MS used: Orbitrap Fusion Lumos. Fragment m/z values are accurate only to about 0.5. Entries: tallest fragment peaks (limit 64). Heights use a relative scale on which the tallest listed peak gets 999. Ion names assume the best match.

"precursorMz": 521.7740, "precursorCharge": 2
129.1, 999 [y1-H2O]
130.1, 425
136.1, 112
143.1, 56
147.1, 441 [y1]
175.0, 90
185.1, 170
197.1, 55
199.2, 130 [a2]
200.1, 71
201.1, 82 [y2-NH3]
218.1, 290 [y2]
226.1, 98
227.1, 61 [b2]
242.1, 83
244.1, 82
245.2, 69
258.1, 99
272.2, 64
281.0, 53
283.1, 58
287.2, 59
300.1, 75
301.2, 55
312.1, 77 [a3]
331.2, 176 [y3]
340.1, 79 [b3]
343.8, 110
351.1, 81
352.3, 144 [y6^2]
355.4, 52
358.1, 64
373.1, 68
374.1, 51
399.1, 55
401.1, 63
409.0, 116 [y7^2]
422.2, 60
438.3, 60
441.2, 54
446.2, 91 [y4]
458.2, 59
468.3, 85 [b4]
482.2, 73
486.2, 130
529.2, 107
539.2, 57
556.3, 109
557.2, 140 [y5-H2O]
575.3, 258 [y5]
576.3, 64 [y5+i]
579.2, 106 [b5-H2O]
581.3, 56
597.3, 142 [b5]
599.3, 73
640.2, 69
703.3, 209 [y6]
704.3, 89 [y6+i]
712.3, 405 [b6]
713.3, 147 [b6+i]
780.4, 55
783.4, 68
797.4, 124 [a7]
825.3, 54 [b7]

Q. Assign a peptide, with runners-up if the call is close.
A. [-17.0265]-QDIKEDIAK
Chance of being right: 99%

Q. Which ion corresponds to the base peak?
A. What appears at m/z 129.1 is y1-H2O, namely the last residue (K), charge 1+ after loss of water.

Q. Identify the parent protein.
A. Heat shock protein 75 kDa, mitochondrial (Trap1, Q5XHZ0), residues 460 to 468.